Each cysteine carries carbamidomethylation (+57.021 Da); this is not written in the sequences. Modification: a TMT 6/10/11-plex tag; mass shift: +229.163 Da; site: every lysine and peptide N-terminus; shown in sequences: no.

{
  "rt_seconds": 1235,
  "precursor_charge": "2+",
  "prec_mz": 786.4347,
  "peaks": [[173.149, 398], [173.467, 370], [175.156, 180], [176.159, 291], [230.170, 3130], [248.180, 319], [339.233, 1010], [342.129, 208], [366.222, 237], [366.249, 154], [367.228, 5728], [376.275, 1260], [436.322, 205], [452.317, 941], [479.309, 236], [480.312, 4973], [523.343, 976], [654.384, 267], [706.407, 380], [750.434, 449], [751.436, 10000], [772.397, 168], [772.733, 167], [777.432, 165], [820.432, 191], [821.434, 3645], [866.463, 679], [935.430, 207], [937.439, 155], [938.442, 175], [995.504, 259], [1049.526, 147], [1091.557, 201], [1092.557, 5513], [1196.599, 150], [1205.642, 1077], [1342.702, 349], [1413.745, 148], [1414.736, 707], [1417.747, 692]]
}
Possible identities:
#1 HLPEDPMFK (confidence 0.99)
Modifications: only the fixed ones
Molecular formula: C67[13C]8H116N14[15N]2O18S
Calculated mass: 1570.8583 Da
Bonds covered: 8 of 8
From protein: Citrate synthase (CTHT_0008530, G0S029)
Taxon: Chaetomium thermophilum
Precursor neutral mass: 1570.855 Da
Peaks accounted for: whole tag at 230.170, a1 at 339.233, int. PED at 342.129, b1 at 367.228, y1 at 376.275, a2 at 452.317, b2 at 480.312, y2 at 523.343, y3 at 654.384, b4 at 706.407, y4 at 751.436, precursor-18^2 at 777.432, b5 at 821.434, y5 at 866.463, y6 at 995.504, b7 at 1049.526, y7 at 1092.557, b8 at 1196.599, y8 at 1205.642

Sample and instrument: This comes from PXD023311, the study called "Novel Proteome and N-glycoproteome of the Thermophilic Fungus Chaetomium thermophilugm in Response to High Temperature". Species sampled: Thermochaetoides thermophila. The sample: strain: CGMCC 3.17990; material: mycelium; medium: CCM medium; time: 3 days growth; temperature: 30, 50 and 55 °C mixed in one TMT set; fraction: 17. Proteolytic enzyme: trypsin. The peptide ions were fragmented by HCD; the mass spectrometer was Q Exactive Plus.